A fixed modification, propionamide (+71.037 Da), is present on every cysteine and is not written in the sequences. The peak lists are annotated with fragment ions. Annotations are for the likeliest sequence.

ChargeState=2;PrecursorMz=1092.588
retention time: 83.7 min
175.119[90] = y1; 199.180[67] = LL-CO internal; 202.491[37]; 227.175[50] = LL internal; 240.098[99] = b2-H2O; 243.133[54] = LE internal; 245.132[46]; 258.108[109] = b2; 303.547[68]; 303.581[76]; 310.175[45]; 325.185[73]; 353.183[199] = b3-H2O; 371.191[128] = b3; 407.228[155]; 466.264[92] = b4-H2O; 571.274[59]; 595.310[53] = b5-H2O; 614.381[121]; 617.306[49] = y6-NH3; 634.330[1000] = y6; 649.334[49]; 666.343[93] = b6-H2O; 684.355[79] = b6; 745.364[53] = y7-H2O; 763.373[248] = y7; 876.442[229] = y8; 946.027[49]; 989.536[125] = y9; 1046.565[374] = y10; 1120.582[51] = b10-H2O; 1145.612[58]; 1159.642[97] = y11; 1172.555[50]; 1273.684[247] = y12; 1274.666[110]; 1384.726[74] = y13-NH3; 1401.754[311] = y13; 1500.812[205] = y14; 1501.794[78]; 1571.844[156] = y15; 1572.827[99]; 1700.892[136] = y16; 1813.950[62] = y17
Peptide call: EQLLEAVQNLGLLEPGSFAR
Probability correct: 0.99
Also possible: none found
PTMs: none
Chemical formula: C97H158N26O31
Calculated mass: 2183.1586 Da
Backbone bonds with an ion: 14 of 19
Protein: U8 snoRNA-decapping enzyme (NUDT16, A1A4Q9)
Residues: 169-188
Measured neutral mass: 2183.161 Da
Order not shown by the fragments: E1-Q2, P15-A19

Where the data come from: The sample was taken from Bos taurus. Conditions of this sample: strain: German Holstein; material: kidney cortex and medulla; medium: total mixed ration, 15% crude protein. The digestion used trypsin. Tandem mass spectra were obtained on Q Exactive HF.